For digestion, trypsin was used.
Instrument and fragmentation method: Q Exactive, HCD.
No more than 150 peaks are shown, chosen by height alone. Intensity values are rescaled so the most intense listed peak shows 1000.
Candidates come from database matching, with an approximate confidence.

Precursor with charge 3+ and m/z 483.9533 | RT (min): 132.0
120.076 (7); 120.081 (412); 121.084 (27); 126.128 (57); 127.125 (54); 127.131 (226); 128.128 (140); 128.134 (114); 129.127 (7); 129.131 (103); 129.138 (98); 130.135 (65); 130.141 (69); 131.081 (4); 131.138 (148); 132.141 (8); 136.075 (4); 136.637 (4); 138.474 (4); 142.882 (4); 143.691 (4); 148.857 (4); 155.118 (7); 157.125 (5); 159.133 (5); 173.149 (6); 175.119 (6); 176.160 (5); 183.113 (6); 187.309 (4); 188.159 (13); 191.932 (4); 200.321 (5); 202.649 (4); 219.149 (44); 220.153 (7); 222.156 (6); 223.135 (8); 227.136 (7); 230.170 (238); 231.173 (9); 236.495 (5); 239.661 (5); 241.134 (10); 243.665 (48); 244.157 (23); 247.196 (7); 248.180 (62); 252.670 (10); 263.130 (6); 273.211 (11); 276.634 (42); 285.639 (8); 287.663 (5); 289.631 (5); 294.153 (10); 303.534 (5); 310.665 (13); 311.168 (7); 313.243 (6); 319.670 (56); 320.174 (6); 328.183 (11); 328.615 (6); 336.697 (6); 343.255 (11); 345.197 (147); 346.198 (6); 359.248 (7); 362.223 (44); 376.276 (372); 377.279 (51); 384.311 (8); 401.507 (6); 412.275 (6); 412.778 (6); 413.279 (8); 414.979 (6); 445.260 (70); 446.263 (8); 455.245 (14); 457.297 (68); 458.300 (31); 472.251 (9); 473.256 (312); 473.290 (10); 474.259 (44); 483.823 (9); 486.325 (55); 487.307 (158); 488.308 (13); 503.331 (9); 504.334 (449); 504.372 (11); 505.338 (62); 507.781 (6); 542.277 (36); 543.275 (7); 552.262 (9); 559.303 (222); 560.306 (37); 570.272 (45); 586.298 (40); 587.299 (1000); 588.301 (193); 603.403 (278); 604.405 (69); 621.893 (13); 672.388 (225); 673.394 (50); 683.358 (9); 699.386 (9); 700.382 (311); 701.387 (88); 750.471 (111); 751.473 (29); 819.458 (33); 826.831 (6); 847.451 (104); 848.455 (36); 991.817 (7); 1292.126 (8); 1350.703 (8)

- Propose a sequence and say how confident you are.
  [+229.1629]-DQNIFVQK[+229.1629]
Confidence in the match: confident

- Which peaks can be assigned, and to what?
  y1+	376.276
y2+	504.334
y2++	252.670
y3+	603.403
y4+	750.471
b1+	345.197
b2+	473.256
b3+	587.299
b4+	700.382
b5+	847.451
y1-NH3+	359.248
y2-H2O+	486.325
y2-NH3+	487.307
y2-NH3++	244.157
b2-H2O+	455.245
b3-NH3+	570.272
b4-NH3+	683.358
a2+	445.260
a3+	559.303
a4+	672.388
a5+	819.458
immonium F	120.081
tag ion	230.170
tag reporter	126.128
tag reporter	127.125
tag reporter	127.131
tag reporter	128.128
tag reporter	128.134
tag reporter	129.127
tag reporter	129.131
tag reporter	129.138
tag reporter	130.135
tag reporter	130.141
tag reporter	131.138
immonium F M+1	121.084
tag reporter M+1	132.141
tag ion M+1	231.173
b1+ M+1	346.198
y1+ M+1	377.279
a2+ M+1	446.263
b2+ M+1	474.259
y2-NH3+ M+1	488.308
y2+ M+1	505.338
a3+ M+1	560.306
b3+ M+1	588.301
y3+ M+1	604.405
a4+ M+1	673.394
b4+ M+1	701.387
y4+ M+1	751.473
b5+ M+1	848.455